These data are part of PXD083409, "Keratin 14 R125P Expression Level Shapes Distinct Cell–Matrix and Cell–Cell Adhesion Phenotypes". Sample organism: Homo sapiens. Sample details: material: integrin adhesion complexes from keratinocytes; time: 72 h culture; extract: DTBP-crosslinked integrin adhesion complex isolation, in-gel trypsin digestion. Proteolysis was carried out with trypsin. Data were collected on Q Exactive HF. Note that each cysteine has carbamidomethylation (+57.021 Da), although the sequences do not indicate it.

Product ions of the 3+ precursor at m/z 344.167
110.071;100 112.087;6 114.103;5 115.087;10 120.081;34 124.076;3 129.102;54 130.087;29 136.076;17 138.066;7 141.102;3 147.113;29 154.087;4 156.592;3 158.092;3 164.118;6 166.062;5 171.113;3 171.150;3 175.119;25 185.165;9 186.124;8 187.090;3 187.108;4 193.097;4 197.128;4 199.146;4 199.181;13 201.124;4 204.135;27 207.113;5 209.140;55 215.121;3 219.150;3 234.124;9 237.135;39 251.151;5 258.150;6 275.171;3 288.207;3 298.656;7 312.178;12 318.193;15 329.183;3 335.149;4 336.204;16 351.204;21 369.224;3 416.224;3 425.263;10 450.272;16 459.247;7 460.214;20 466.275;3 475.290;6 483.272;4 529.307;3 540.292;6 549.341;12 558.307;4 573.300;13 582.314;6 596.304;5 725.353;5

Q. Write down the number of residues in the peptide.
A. 8 residues long.

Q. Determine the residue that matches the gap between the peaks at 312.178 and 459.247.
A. They sit 147.069 apart, and that matches phenylalanine (F) (residue mass 147.068).

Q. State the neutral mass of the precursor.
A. The m/z less the proton mass (1.00728), all multiplied by 3, is 1029.479 Da.

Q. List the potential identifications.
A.
1) AAYEHFHR | 99%

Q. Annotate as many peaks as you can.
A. 175.12 -> y1+ | 312.18 -> y2+ | 156.59 -> y2++ | 459.25 -> y3+ | 596.30 -> y4+ | 298.66 -> y4++ | 725.35 -> y5+ | 158.09 -> y1-NH3+ | 115.09 -> a2+ | 110.07 -> imm(H) | 112.09 -> imm(R-NH3) | 120.08 -> imm(F) | 136.08 -> imm(Y)